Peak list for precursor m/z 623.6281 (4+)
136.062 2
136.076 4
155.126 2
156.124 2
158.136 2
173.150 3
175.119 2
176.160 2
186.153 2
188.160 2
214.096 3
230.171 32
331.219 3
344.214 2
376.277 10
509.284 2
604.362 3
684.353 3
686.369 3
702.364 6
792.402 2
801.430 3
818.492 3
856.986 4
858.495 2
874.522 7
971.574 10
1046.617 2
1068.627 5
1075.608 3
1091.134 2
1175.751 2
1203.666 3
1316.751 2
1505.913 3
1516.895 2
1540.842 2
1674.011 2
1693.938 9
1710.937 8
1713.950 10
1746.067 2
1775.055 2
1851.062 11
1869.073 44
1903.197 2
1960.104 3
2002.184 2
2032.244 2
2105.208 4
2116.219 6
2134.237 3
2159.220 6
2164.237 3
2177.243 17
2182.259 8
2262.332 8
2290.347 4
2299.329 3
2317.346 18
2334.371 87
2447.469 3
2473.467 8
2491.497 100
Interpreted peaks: 376.277 (y1), 604.362 (y3), 818.492 (y5), 1175.751 (y6), 1903.197 (y10), 2032.244 (y11), 331.219 (b1), 1075.608 (b5), 1203.666 (b6), 1316.751 (b7), 1674.011 (b8), 1775.055 (b9), 2002.184 (b11), 2116.219 (b12), 2491.497 (precursor), 230.171 (tag ion)
Matches:
1. [TMT6plex]-TQ[Deamidated]EK[TMT6plex]EQIK[TMT6plex]TLNNK[TMT6plex] 85%
Mods: a TMT 6/10/11-plex tag on the N-terminus, deamidation on Q2, a TMT 6/10/11-plex tag on K4, a TMT 6/10/11-plex tag on K8 and a TMT 6/10/11-plex tag on K13
Formula: C98[13C]16H195N23[15N]4O33
Precursor error: +0.2 ppm
Share of listed intensity explained: 34%
Backbone bonds with an ion: 11 of 12
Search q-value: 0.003
Source protein: Keratin, type II cytoskeletal 8 (KRT8, P05787)
Residues: 89-101
Order not fixed by the main ion series: K4-E5

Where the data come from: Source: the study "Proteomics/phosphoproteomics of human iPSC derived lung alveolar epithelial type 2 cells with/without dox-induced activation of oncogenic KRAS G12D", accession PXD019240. The sample was prepared from Homo sapiens. Protease used: trypsin. Instrument | Q Exactive HF-X. Fragments with a clear isotope pattern were recalculated as singly charged ions.